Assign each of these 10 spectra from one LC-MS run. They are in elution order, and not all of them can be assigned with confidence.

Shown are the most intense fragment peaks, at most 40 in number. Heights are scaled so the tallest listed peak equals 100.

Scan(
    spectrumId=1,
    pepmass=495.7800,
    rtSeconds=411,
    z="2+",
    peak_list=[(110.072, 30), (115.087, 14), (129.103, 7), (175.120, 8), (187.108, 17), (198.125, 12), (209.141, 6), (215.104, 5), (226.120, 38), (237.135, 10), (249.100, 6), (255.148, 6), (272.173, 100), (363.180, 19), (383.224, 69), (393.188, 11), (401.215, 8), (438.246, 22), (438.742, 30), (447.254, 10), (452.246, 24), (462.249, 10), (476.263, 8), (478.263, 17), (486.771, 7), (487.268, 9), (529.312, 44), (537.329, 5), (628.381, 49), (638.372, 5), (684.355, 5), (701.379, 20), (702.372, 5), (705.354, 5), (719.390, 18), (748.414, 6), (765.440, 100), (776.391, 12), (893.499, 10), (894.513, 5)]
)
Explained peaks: 175.120: y1, 272.173: y2, 401.215: y3, 529.312: y4, 628.381: y5, 765.440: y6, 383.224: y6(2+), 893.499: y7, 447.254: y7(2+), 226.120: b2, 363.180: b3, 462.249: b4, 719.390: b6, 255.148: y2-17, 748.414: y6-17, 438.246: y7-18(2+), 438.742: y7-17(2+), 701.379: b6-18, 198.125: a2, 486.771: precursor-18(2+), 487.268: precursor-17(2+), 209.141: internal HV-28, 237.135: internal HV, 110.072: immonium H
Interpretation: PQHVKEPR, 99%

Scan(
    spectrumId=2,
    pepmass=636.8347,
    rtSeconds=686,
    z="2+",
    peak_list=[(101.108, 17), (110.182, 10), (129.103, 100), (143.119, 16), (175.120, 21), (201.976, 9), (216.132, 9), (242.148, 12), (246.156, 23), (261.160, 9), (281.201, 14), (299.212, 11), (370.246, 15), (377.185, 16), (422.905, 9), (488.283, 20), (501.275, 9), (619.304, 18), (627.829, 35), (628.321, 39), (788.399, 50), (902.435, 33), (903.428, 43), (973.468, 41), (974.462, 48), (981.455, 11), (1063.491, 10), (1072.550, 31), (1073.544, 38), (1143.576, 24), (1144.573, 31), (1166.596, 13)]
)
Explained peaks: 175.120: y1, 246.156: y2, 488.283: y4, 788.399: y7, 903.428: y8, 974.462: y9, 1073.544: y10, 1144.573: y11, 299.212: b3, 370.246: b4, 281.201: b3-18, 101.108: a1, 627.829: precursor-18(2+), 628.321: precursor-17(2+)
Interpretation: KAVAN(deam)GQDIEAR, 99%

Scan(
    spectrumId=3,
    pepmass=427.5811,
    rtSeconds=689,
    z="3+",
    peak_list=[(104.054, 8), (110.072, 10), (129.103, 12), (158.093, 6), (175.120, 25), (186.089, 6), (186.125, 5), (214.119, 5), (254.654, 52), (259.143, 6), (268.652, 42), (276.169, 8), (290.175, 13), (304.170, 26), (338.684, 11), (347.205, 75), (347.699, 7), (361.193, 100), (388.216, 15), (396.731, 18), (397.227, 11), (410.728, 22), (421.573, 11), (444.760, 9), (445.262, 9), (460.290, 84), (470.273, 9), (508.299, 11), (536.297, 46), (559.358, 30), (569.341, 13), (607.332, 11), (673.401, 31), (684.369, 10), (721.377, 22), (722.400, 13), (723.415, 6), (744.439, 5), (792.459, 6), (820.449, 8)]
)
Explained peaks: 175.120: y1, 276.169: y2, 347.205: y3, 460.290: y4, 559.358: y5, 673.401: y6, 744.439: y7, 536.297: b4, 268.652: b4(2+), 607.332: b5, 304.170: b5(2+), 721.377: b6, 361.193: b6(2+), 820.449: b7, 410.728: b7(2+), 158.093: y1-17, 259.143: y2-17, 508.299: a4, 421.573: precursor-17(3+), 186.089: internal AN, 186.125: internal NV-28, 214.119: internal NV, 110.072: immonium H
Interpretation: LREHANVLATR selected as M+1, 99%

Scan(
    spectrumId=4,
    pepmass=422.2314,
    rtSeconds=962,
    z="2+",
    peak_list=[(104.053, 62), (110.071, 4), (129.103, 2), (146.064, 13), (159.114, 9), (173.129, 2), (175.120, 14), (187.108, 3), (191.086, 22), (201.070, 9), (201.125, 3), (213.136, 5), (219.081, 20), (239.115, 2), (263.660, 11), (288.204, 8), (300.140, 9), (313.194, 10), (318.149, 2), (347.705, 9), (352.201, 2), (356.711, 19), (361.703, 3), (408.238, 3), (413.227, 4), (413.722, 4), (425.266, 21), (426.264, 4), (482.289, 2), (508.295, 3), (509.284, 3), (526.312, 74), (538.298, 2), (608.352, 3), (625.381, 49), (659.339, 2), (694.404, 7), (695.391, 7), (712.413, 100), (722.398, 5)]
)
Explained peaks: 175.120: y1, 288.204: y2, 425.266: y3, 526.312: y4, 263.660: y4(2+), 625.381: y5, 313.194: y5(2+), 712.413: y6, 356.711: y6(2+), 219.081: b2, 318.149: b3, 408.238: y3-17, 509.284: y4-17, 608.352: y5-17, 694.404: y6-18, 695.391: y6-17, 347.705: y6-18(2+), 201.070: b2-18, 300.140: b3-18, 191.086: a2, 413.227: precursor-18(2+), 413.722: precursor-17(2+), 159.114: internal SV-28, 173.129: internal VT-28, 187.108: internal SV, 201.125: internal VT, 239.115: internal TH, 352.201: internal THI, 104.053: immonium M, 110.071: immonium H
Interpretation: MSVTHIR, 99%

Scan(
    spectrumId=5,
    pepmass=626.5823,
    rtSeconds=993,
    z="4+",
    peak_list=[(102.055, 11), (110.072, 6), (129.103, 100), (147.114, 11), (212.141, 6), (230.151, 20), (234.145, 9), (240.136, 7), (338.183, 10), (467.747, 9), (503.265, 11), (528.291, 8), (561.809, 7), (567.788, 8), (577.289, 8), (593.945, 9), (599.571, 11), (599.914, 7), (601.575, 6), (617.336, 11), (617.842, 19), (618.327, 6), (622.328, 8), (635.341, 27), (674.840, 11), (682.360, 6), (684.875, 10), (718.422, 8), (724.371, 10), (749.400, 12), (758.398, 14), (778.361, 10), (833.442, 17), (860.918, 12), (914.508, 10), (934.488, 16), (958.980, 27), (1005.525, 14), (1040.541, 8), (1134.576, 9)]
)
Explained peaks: 147.114: y1, 234.145: y2, 718.422: y7, 833.442: y8, 934.488: y9, 467.747: y9(2+), 1005.525: y10, 503.265: y10(2+), 1134.576: y11, 567.788: y11(2+), 674.840: y13(2+), 724.371: y14(2+), 860.918: y17(2+), 958.980: y19(2+), 682.360: y20(3+), 758.398: y22(3+), 230.151: b2, 528.291: b10(2+), 635.341: b12(2+), 684.875: b13(2+), 749.400: b14(2+), 129.103: y1-18, 212.141: b2-18, 102.055: immonium E
Interpretation: TKVEKPVSGEVDVEATDADKAVSK selected as M+1, 99%

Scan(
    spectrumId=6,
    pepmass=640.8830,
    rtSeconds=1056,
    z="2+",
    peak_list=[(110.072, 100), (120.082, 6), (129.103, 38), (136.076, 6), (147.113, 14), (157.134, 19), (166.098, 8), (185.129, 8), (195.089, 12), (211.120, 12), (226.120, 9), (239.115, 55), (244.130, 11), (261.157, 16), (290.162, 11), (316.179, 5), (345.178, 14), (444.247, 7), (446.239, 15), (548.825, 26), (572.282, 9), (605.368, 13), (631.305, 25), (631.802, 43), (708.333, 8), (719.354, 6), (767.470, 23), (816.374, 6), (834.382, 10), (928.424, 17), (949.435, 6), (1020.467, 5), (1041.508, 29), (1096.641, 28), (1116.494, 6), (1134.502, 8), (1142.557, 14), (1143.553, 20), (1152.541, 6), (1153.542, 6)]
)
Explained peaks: 147.113: y1, 244.130: y2, 345.178: y3, 444.247: y4, 767.470: y7, 1096.641: y11, 548.825: y11(2+), 605.368: y12(2+), 185.129: b2, 129.103: y1-18, 226.120: y2-18, 157.134: a2
Interpretation: ALGGSKPLIVTD(-h2o)K, 80%; alternatively ALGGSKPLIVT(-h2o)DK, 5%

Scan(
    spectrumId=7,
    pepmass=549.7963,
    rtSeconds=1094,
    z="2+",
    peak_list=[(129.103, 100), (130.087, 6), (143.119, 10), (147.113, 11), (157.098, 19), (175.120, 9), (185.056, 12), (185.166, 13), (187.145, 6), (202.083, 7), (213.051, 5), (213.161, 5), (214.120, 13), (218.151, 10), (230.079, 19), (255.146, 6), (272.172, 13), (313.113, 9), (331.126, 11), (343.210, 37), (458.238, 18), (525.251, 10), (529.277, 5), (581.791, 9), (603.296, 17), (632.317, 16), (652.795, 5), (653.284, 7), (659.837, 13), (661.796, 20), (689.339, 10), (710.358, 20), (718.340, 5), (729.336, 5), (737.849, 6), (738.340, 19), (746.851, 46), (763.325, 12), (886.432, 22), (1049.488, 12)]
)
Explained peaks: 147.113: y1, 529.277: y5, 886.432: y8, 213.161: b2, 129.103: y1-18, 130.087: y1-17, 710.358: b7-18, 185.166: a2
Interpretation: IVDEIGTHSK, 55%

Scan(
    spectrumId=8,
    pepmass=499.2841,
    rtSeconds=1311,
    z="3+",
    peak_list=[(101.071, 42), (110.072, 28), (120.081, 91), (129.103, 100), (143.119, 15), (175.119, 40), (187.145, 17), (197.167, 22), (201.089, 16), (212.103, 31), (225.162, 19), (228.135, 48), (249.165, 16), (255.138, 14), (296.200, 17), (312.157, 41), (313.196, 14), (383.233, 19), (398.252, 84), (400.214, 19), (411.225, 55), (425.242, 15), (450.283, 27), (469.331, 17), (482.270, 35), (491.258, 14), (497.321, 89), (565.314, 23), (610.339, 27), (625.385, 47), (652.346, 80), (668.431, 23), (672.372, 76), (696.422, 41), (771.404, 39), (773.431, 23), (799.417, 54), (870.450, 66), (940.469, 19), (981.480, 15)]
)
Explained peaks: 175.119: y1, 450.283: y3, 565.314: y4, 652.346: y5, 799.417: y6, 400.214: y6(2+), 870.450: y7, 398.252: b4, 497.321: b5, 249.165: b5(2+), 625.385: b6, 313.196: b6(2+), 696.422: b7, 981.480: y8-17, 469.331: a5, 228.135: internal VQ, 101.071: immonium Q, 120.081: immonium F
Interpretation: RAAVVQAFSDFKR selected as M+1, 99%

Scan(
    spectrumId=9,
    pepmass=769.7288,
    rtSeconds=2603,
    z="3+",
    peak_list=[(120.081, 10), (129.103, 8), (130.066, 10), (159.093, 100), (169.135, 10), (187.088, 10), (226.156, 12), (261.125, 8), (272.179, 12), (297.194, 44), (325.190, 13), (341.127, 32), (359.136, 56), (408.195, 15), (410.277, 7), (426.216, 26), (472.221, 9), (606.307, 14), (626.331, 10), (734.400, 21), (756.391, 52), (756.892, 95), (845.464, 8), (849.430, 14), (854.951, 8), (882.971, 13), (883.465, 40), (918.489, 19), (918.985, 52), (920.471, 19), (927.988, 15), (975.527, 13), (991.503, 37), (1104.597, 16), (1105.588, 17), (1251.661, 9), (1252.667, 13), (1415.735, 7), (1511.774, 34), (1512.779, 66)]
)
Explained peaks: 606.307: y6, 734.400: y7, 849.430: y8, 920.471: y9, 991.503: y10, 1104.597: y11, 1251.661: y12, 626.331: y12(2+), 1511.774: y14, 756.391: y14(2+), 882.971: y17(2+), 918.489: y18(2+), 359.136: b3, 472.221: b4, 341.127: b3-18, 261.125: internal PY, 325.190: internal IAGT(-h2o), 408.195: internal PYF, 120.081: immonium F, 159.093: immonium W, 756.892: y14(2+) 13C
Interpretation: GDWIAGT(-h2o)IPYFIAADKGGMVSR, 85%

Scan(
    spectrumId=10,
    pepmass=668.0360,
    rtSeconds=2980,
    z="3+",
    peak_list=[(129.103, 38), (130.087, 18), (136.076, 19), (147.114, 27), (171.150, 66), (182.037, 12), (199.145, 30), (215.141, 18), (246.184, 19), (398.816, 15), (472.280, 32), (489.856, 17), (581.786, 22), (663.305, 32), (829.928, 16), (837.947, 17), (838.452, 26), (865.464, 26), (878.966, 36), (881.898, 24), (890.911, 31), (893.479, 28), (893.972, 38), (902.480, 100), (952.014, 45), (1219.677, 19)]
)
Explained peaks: 147.114: y1, 246.184: y2, 472.280: y4, 1219.677: y11, 837.947: y15(2+), 902.480: y16(2+), 952.014: y17(2+), 199.145: b2, 129.103: y1-18, 130.087: y1-17, 893.479: y16-18(2+), 893.972: y16-17(2+), 171.150: a2, 838.452: y15(2+) 13C
Interpretation: VVEDQLVLLDAIALPEVK with a calcium ion in place of two protons (+37.947 Da); the site is not settled, 40%

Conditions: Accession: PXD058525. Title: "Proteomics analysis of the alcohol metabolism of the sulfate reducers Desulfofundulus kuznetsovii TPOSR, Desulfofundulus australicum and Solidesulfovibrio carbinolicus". Recorded for this sample: material: cells; genotype: wild type; treatment: electron donor: methanol; dose: 20 mM; medium: sulfate basal medium with cobalt and vitamin B12; time: mid-exponential phase. The proteins underwent trypsin digestion. Spectra were recorded on Orbitrap Exploris 480 using HCD fragmentation.